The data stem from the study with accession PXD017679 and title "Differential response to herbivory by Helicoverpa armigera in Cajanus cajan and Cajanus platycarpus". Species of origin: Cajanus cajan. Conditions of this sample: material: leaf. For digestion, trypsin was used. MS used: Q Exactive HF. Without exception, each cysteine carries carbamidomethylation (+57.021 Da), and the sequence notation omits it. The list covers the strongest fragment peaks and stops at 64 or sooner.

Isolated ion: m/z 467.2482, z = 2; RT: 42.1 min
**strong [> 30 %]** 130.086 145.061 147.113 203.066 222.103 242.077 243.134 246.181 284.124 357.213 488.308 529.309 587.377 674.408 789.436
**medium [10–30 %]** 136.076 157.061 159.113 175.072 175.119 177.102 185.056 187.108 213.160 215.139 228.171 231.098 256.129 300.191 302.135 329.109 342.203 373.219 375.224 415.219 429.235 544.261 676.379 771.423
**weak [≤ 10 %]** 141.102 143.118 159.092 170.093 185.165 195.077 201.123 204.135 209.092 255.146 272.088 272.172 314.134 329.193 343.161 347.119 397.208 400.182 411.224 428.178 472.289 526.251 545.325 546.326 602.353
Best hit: GSDSVLEVK
Confidence in the match: high, 99%
Modified residues: none | Chemical formula: C39H68N10O16 | Theoretical neutral mass: 932.4815 Da | Precursor error: +0.4 ppm | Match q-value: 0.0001 | Protein match: Early nodulin-like protein 2 (KK1_028149, A0A151S5I7) | Protein positions: 62-70 | Species: Cajanus cajan | Precursor neutral mass: 932.482 Da | Residues the ladder does not order: G1-S2
What each peak is: y(1)-NH3 at 130.086, b(2) at 145.061, y(1) at 147.113, internal SV-CO at 159.113, internal SD-CO at 175.072, internal SD-H2O at 185.056, internal VL-CO at 185.165, internal SV at 187.108, internal SD at 203.066, internal VL at 213.160, internal LE-CO at 215.139, y(2)-H2O at 228.171, b(3)-H2O at 242.077, internal LE at 243.134, y(2) at 246.181, internal DSV-H2O at 284.124, internal SVL at 300.191, internal DSV at 302.135, b(4)-H2O at 329.109, y(6)-NH3^2 at 329.193, internal VLE at 342.203, b(4) at 347.119, y(3)-H2O at 357.213, y(3) at 375.224, internal DSVL at 415.219, b(5)-H2O at 428.178, internal SVLE at 429.235, y(4) at 488.308, y(5) at 587.377, y(6) at 674.408, y(7)-H2O at 771.423, y(7) at 789.436